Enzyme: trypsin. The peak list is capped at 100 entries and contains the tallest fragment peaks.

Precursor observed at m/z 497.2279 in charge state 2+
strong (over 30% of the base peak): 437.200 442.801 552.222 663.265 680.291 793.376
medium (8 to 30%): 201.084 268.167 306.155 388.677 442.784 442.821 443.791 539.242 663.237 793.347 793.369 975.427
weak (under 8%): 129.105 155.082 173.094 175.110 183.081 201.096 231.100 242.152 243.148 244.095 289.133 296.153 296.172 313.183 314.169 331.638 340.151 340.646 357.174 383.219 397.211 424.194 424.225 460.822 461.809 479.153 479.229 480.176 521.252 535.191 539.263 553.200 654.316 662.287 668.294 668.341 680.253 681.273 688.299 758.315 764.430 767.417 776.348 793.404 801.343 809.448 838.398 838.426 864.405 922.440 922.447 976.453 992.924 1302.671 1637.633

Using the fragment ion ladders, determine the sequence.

The precursor, m/z 497.2279 with charge state 2+, has neutral mass 992.441 Da.

From a start of water plus a proton (19.018), the y ions read from the C-terminal end:
y2 306.155: +287.137 = a gap that fits M + R, or T + W (order open)
y3 437.200: +131.045 = M
y4 552.222: +115.022 = D
y5 680.291: +128.069 = Q
y6 793.369: +113.078 = L/I
y7 864.405: +71.036 = A
Step from the last y ion to MH+: 129.04 = E

Stepping through the b ions from the N-terminus, beginning from a proton (1.007):
b2 201.084: +200.077 = a gap that fits A + E (order open)
b3 314.169: +113.085 = L/I
b 688.299: +374.130 = an unresolved gap
Between the last b ion and the whole peptide (MH+ - H2O): 287.14 = a gap that fits M + R, or T + W (order open)

Sequence with mass gaps: EALQDM[287.137]. L = Leu or Ile.

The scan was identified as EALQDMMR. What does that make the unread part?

287.137 = MR (calculated 287.142)
The whole peptide comes to 992.442 Da, against 992.441 measured.

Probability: 99%
Annotation: a2 (173.094), b2 (201.084), internal LQ (242.152), internal QD (244.095), y2-NH3 (289.133), y2 (306.155), b3 (314.169), y5-H2O++ (331.638), y5++ (340.646), internal LQD (357.174), y6-NH3++ (388.677), y7-NH3++ (424.194), b4-H2O (424.225), y3 (437.200), y4-NH3 (535.191), b5-H2O (539.242), y4 (552.222), y5-H2O (662.287), y5-NH3 (663.265), y5 (680.291), b6 (688.299), y6-NH3 (776.348), y6 (793.369), b7-H2O (801.343), y7 (864.405)